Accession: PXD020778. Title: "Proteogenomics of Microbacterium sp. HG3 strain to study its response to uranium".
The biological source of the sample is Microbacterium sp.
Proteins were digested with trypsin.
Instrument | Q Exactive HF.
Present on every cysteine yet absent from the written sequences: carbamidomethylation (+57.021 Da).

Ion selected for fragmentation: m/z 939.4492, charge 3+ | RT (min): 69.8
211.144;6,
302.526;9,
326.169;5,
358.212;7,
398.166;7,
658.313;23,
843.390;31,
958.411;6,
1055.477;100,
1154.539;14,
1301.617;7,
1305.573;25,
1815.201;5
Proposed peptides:
* LAHAASGTGGFGYDPIFVPDGQPAGEER (fairly confident, 90%)
Modifications: none; Formula: C125H182N34O41; Intensity explained: 94%; Residues whose order the peaks leave open: L1-D14, P15-I16, G21-Q22, P23-R28
Ions assigned: 211.144 is int PI, 326.169 is int DPI, 358.212 is int PIF, 398.166 is int PDGQ, 658.313 is y6, 843.390 is y8, 958.411 is y9, 1055.477 is y10, 1154.539 is y11, 1301.617 is y12, 1305.573 is b14